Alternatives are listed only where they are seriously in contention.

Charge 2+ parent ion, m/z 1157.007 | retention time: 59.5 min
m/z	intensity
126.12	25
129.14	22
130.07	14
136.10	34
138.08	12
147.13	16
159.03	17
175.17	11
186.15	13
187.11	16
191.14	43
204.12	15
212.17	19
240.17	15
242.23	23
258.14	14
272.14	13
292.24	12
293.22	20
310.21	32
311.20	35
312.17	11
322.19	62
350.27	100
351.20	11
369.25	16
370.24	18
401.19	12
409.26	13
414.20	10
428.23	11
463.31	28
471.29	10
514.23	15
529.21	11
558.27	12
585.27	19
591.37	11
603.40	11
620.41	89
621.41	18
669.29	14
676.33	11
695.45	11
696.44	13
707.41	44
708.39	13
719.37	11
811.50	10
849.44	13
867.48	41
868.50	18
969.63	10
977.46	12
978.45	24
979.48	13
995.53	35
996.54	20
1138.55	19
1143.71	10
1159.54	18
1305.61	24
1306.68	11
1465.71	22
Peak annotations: 350.27 = b2, 620.41 = y5, 322.19 = a2, 707.41 = y6, 867.48 = y7, 995.53 = y8, 310.21 = y2, 463.31 = b3, 1305.61 = y10, 978.45 = y8-NH3, 129.14 = y1-H2O, 1465.71 = y11, 293.22 = y2-NH3, 996.54 = y8 iso1, 1138.55 = b8-NH3, 868.50 = y7 iso1, 621.41 = y5 iso1, 159.03 = imm W, 147.13 = y1, 409.26 = y3, 849.44 = y7-H2O, 708.39 = y6 iso1, 979.48 = y8-NH3 iso1, 292.24 = y2-H2O, 1306.68 = y10 iso1, 603.40 = y5-NH3, 591.37 = b4, 351.20 = b2 iso1, 719.37 = b5
Candidates, best first:
1. YWLQQEC[Carbamidomethyl]FYQC[Carbamidomethyl]SPNVYK - 99%
Theoretical neutral mass: 2312.0031 Da
Cleavages seen: 13 of 16
From protein: Folate receptor-like domain-containing protein (A0A913XNB1)
Location: 90-106
Organism: Exaiptasia diaphana
Residues whose order the peaks leave open: Y1-W2, F8-Y9, P13-N14

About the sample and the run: The sample analysed here came from Exaiptasia diaphana. Sample conditions: material: host tissue fraction (symbionts removed). Enzymatic digestion was performed using trypsin. Recorded with HCD fragmentation (instrument: Orbitrap Fusion Lumos). Fragment masses are of low resolution, good to about 0.5 m/z.